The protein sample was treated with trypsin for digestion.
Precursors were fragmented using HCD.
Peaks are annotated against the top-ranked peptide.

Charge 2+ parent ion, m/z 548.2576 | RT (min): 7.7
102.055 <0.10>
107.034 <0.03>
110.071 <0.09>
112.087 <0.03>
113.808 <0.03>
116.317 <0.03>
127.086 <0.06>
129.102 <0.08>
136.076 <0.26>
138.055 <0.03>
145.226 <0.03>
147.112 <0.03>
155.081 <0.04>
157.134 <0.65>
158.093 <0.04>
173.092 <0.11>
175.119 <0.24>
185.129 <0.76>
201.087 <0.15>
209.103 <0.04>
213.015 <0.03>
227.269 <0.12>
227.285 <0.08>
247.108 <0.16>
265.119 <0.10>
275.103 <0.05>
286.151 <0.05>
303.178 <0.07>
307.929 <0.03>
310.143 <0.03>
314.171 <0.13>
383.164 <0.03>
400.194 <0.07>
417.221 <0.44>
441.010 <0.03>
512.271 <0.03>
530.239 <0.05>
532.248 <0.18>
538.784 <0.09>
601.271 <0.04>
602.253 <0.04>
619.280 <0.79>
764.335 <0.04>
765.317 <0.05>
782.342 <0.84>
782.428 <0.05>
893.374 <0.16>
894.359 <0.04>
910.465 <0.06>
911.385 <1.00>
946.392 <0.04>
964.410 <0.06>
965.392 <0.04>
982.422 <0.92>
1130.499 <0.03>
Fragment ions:
* 102.055 = immonium E
* 112.087 = immonium R-NH3
* 136.076 = immonium Y
* 157.134 = a2
* 158.093 = y1-NH3
* 173.092 = int AE-CO
* 175.119 = y1
* 185.129 = b2
* 201.087 = int AE
* 286.151 = y2-NH3
* 303.178 = y2
* 310.143 = y5^2+
* 314.171 = b3
* 383.164 = y6-NH3^2+
* 400.194 = y3-NH3
* 417.221 = y3
* 532.248 = y4
* 601.271 = y5-H2O
* 602.253 = y5-NH3
* 619.280 = y5
* 764.335 = y6-H2O
* 765.317 = y6-NH3
* 782.342 = y6
* 893.374 = y7-H2O
* 894.359 = y7-NH3
* 911.385 = y7
* 964.410 = y8-H2O
* 965.392 = y8-NH3
* 982.422 = y8
Match: IAEYSDNQR
Confidence in the match: 0.99
Runners-up: none close
Modified residues: none
Molecular formula: C45H70N14O18
Mass error: +1.3 ppm
Bond coverage: 8 of 8
Cleavage: one end was not made by the enzyme